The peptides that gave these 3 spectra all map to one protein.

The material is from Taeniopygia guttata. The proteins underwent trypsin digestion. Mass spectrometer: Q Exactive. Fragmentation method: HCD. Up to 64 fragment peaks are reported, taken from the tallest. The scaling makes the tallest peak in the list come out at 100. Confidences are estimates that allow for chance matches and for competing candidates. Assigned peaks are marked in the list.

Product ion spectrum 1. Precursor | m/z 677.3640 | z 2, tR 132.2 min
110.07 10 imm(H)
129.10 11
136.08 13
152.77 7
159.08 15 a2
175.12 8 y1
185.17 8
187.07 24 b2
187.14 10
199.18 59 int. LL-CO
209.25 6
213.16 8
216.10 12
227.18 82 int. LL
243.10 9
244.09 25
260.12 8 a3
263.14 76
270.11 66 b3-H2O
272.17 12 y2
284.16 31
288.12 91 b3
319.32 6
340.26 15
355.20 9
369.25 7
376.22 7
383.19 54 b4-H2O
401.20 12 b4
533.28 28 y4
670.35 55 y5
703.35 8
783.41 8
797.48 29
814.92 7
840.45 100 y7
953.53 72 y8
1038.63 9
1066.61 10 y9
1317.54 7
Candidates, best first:
#1 DATLLGLHFNPR, 99%

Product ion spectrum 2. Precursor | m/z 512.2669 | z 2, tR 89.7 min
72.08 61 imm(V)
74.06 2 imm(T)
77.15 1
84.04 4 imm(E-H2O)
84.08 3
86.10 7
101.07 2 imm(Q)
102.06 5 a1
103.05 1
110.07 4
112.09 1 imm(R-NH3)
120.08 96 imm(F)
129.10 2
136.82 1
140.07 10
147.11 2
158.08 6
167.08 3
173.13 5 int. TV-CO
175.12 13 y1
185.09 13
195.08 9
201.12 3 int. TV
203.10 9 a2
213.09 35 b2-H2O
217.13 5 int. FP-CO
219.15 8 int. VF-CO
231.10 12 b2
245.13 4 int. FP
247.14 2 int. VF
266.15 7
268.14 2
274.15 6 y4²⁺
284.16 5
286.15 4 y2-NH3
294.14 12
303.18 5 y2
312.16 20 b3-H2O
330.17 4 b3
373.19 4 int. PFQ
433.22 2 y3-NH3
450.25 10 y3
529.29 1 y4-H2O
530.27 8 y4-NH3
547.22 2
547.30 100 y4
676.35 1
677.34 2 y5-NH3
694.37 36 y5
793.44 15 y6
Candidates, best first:
#1 ETVFPFQR, 99%

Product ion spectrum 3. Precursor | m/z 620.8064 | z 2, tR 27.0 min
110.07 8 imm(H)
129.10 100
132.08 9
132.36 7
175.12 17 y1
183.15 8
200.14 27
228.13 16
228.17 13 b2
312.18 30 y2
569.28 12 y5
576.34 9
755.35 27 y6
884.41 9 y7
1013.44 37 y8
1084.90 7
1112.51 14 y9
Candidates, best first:
#1 KVEEWGAEHR, 99%

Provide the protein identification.
Galectin (LGALS1, A0A674HPJ3).

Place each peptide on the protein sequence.
DATLLGLHFNPR (40-51), KVEEWGAEHR (67-76), ETVFPFQR (77-84).

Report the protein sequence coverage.
30/136 residues (22%).